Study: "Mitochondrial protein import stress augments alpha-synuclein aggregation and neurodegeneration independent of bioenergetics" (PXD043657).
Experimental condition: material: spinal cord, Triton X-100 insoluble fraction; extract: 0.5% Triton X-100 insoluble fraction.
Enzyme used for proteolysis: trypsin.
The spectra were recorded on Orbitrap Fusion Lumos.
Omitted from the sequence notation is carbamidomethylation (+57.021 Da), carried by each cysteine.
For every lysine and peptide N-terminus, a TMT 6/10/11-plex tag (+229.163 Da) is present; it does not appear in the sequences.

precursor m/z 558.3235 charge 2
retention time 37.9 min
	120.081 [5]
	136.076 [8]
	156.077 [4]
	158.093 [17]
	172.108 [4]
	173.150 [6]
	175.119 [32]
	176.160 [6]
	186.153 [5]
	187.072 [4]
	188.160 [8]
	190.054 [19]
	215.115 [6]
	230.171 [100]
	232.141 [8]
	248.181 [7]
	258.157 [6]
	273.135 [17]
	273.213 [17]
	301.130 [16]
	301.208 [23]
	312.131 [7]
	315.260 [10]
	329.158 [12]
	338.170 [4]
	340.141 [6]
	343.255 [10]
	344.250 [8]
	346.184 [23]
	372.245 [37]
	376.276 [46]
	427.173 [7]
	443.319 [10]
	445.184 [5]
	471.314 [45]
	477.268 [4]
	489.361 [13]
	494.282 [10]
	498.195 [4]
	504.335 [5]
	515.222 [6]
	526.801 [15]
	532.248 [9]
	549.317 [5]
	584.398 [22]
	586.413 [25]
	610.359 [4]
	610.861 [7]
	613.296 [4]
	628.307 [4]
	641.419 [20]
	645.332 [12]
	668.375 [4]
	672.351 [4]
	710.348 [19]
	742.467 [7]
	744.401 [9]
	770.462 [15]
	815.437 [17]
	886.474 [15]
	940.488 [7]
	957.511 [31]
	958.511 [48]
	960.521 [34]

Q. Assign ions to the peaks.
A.
| m/z | ion |
|---|---|
| 175.119 | y1+ |
| 232.141 | y2+ |
| 346.184 | y3+ |
| 532.248 | y5+ |
| 645.332 | y6+ |
| 744.401 | y7+ |
| 815.437 | y8+ |
| 301.208 | b1+ |
| 372.245 | b2+ |
| 471.314 | b3+ |
| 584.398 | b4+ |
| 641.419 | b5+ |
| 770.462 | b6+ |
| 158.093 | y1-NH3+ |
| 215.115 | y2-NH3+ |
| 329.158 | y3-NH3+ |
| 515.222 | y5-NH3+ |
| 628.307 | y6-NH3+ |
| 273.213 | a1+ |
| 344.250 | a2+ |
| 443.319 | a3+ |
| 742.467 | a6+ |
| 549.317 | p-H2O++ |
| 230.171 | whole tag |

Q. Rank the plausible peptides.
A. AAVLGENGR - 99%

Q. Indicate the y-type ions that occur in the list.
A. y1, y2, y3, y5, y6, y7 and y8.

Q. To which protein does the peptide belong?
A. RNA-binding protein Raly (Raly, Q64012), residues 70 to 78.